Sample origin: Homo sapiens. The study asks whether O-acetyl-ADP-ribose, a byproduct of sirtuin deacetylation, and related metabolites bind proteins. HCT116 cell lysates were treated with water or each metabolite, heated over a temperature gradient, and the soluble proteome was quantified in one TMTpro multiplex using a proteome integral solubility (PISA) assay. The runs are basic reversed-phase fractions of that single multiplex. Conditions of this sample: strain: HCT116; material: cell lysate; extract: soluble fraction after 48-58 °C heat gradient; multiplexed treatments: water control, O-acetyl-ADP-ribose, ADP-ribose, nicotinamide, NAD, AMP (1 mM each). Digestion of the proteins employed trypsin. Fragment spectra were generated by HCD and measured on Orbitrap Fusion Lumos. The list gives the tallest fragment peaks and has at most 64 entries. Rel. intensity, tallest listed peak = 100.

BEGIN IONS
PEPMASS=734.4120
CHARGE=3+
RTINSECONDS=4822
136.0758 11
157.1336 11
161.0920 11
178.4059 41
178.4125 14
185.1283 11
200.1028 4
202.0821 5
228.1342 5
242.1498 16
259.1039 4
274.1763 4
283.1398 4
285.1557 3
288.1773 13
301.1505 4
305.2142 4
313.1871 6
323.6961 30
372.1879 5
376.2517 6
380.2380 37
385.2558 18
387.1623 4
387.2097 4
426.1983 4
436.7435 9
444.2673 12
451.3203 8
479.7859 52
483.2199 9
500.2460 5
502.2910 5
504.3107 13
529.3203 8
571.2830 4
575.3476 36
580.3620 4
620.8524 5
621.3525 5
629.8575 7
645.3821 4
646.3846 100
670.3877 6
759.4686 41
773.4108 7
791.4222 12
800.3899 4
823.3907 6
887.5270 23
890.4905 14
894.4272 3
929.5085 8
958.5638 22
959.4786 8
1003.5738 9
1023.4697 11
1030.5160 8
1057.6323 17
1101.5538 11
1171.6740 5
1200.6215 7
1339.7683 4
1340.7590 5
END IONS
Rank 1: (+304.21)-AQAALQAVNSVQSGNLALAA
Estimated confidence: 99%
Mods: a TMTpro tag on the N-terminus | Precursor mass error: +0.2 ppm | Explained intensity: 40% | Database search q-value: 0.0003 | From protein: Polypyrimidine tract-binding protein 1 (PTBP1, P26599) | Taxon: Homo sapiens | Cleavage: one end was not made by the enzyme | Stretches of unproven order: S10-A17
Peak annotations: y2 (161.0920) | y3 (274.1763) | b1 (376.2517) | b2 (504.3107) | b3 (575.3476) | b4 (646.3846) | b5 (759.4686) | b6 (887.5270) | b7 (958.5638) | b8 (1057.6323) | b9 (1171.6740) | b11-H2O (1339.7683) | b11-NH3 (1340.7590) | internal SGN (259.1039) | internal VNS-H2O (283.1398) | internal AVN (285.1557) | internal VNS (301.1505) | internal ALQ (313.1871) | internal AVNS (372.1879) | internal QSGN (387.1623) | intact tag (305.2142)